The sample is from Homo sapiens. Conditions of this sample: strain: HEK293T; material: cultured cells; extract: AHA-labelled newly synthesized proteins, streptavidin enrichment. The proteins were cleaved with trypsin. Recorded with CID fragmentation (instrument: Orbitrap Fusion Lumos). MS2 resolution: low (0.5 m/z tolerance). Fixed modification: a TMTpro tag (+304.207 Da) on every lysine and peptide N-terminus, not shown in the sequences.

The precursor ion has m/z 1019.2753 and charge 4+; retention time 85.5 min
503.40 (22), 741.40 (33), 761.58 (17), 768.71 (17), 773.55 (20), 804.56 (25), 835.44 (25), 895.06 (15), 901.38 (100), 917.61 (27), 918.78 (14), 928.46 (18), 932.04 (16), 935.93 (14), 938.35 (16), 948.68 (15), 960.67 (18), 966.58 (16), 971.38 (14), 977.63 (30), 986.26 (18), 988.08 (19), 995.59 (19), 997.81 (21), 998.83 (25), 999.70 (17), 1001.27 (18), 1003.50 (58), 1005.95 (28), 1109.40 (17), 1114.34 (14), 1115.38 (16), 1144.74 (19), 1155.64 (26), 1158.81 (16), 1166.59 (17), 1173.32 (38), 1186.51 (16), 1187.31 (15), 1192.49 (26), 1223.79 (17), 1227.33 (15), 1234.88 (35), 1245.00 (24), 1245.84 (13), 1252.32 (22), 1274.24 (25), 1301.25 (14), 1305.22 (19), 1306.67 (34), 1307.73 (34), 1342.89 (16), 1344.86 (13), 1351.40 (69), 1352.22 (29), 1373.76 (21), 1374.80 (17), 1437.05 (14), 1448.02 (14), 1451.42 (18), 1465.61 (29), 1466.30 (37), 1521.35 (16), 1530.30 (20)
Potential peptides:
#1 VVPGFIVQGGDPTGTGSGGESIYGAPFKDEFHSR [probable]
Elemental formula: C171[13C]14H279N43[15N]4O56; Error: -1.4 ppm; Share of listed intensity explained: 30%; Protein: Spliceosome-associated protein CWC27 homolog (CWC27, Q6UX04); Residues: 57-90; Species: Homo sapiens; Order not shown by the fragments: V1-V2, P3-F5, V7-Q8, G9-D11, P12-T13, G16-R34
Fragment matches:
1173.32,y_19²⁺
1223.79,y_20²⁺
1252.32,y_21²⁺
835.44,y_21³⁺
1351.40,y_23²⁺
901.38,y_23³⁺
1465.61,y_26²⁺
503.40,b_2
804.56,b_5
917.61,b_6
1373.76,b_11
1144.74,b_8 or y_18²⁺
918.78,b_6 isotope
1374.80,b_11 isotope